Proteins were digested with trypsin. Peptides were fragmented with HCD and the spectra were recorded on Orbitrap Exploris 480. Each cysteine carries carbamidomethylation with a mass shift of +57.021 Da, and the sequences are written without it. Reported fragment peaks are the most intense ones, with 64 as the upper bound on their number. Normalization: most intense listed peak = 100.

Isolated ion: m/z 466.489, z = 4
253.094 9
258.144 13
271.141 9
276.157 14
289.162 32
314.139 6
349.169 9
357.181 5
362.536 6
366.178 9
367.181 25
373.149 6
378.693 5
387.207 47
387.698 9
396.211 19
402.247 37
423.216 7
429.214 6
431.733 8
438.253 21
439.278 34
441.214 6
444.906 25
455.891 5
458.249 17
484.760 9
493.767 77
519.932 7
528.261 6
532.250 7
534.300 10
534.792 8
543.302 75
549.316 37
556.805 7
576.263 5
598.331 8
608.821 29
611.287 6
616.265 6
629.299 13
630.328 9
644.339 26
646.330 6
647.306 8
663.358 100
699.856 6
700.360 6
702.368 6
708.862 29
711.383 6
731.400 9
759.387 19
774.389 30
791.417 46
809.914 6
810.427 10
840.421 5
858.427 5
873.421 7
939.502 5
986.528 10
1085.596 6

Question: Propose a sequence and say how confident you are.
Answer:
#1 MLTTEAMVAERPKEEK (99%)

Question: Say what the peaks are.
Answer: 276.16: y2, 458.25: y7(2+), 986.53: y8, 493.77: y8(2+), 1085.60: y9, 543.30: y9(2+), 362.54: y9(3+), 608.82: y10(2+), 644.34: y11(2+), 708.86: y12(2+), 759.39: y13(2+), 809.91: y14(2+), 647.31: b6, 258.14: y2-H2O, 484.76: y8-H2O(2+), 534.30: y9-H2O(2+), 534.79: y9-NH3(2+), 699.86: y12-H2O(2+), 429.21: b4-H2O, 629.30: b6-H2O, 700.36: y12-H2O(2+) 13C

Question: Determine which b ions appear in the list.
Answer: b6.

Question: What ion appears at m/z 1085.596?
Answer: The peak at m/z 1085.596 comes from y9, that is, the last 9 residues (VAERPKEEK), charge 1+.